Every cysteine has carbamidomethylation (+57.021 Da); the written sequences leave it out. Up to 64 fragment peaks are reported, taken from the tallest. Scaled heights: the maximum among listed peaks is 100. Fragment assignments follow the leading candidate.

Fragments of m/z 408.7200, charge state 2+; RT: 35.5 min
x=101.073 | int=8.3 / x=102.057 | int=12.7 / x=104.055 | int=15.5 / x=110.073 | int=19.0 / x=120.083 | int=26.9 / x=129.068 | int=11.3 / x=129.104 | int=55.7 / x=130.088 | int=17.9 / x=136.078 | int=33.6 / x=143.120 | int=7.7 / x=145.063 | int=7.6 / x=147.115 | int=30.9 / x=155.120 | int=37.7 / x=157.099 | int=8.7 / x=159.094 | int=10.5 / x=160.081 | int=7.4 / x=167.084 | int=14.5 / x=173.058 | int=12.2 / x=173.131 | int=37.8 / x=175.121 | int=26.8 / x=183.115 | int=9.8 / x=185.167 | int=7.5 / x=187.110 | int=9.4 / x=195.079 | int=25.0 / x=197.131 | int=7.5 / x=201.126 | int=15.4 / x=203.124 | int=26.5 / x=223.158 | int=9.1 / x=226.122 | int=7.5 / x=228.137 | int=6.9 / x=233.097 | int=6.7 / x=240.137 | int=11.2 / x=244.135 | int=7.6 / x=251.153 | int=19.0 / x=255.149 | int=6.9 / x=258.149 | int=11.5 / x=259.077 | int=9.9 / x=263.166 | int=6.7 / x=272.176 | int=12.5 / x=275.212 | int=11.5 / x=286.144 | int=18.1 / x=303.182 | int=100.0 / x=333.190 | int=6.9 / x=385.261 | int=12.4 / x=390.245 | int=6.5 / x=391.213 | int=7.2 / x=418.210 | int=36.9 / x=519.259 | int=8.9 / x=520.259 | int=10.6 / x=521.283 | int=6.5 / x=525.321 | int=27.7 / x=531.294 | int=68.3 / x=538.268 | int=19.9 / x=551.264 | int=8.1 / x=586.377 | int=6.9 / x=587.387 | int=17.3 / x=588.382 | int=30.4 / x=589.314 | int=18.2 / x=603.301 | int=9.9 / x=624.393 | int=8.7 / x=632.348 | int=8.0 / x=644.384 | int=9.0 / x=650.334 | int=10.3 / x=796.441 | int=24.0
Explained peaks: 101.073: immonium Q; 145.063: a_2; 173.058: b_2; 175.121: y_1; 258.149: a_3; 286.144: b_3; 303.182: y_2; 418.210: y_3; 531.294: y_4; 644.384: y_5
Peptide: DGLLDQR
Certainty: 0.99
Runners-up: none
Modified residues: none
Precursor error: +14.3 ppm
Share of listed intensity explained: 27%
Bonds covered: 5 of 6
Order taken from the database: D1-G2

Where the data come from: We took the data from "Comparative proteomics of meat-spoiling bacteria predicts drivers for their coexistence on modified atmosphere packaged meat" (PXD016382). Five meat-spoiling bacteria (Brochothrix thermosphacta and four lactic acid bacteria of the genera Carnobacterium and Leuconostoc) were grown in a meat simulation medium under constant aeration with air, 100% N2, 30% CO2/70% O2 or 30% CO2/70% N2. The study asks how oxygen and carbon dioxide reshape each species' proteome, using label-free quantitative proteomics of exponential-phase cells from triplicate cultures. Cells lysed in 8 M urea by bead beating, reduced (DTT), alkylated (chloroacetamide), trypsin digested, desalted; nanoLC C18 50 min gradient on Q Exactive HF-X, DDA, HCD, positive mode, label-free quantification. The sample: material: bacterial cells; medium: meat simulation medium; time: exponential growth phase. Digestion protease: trypsin. The mass spectrometer used was Q Exactive HF-X, with HCD as the fragmentation method.